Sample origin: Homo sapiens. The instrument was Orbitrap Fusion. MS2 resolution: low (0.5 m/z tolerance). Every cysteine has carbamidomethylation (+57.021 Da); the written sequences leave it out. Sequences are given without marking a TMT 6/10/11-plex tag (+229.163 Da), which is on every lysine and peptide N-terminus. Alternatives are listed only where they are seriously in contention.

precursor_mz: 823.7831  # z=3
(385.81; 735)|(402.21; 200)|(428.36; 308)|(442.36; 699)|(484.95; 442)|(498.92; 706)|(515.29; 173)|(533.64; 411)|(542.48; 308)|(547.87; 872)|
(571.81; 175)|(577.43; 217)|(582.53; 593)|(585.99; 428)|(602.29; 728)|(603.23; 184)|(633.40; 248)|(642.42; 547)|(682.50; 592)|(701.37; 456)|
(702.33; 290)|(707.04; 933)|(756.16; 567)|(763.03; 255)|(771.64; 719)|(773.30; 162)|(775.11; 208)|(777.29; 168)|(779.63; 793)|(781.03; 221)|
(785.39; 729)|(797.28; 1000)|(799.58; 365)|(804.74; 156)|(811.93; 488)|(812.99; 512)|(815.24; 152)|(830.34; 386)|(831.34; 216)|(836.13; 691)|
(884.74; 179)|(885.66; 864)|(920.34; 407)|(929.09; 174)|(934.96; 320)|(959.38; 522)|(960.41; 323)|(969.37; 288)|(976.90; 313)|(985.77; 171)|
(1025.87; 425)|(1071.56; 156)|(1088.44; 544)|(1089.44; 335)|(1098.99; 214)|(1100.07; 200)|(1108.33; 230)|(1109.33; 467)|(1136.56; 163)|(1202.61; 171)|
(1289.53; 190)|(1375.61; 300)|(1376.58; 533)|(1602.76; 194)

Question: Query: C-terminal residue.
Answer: R, that is, arginine.

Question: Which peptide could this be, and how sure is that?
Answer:
- KNS[+79.9663]LISSLEEEVSILNR [confident]

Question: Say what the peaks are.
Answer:
385.81 → b3-H3PO4++
402.21 → y3
442.36 → b4-H3PO4++
498.92 → b5-H3PO4++
515.29 → y4
542.48 → b6-H3PO4++
547.87 → b5++
585.99 → b7-H3PO4++
602.29 → y5
603.23 → y5 isotope
642.42 → b8-H3PO4++
701.37 → y6 or b2
707.04 → b9-H3PO4++
756.16 → b9++
771.64 → b10-H3PO4++
830.34 → y7
831.34 → y7 isotope
836.13 → b11-H3PO4++ or y15-H3PO4++
884.74 → y15++ or b11++
885.66 → b12-H3PO4++
929.09 → b13-H3PO4++
934.96 → b12++
959.38 → y8
960.41 → y8 isotope
969.37 → b13-NH3++ or b13-H2O++
985.77 → b14-H3PO4++
1088.44 → y9
1089.44 → y9 isotope
1098.99 → b16-H3PO4++
1375.61 → y12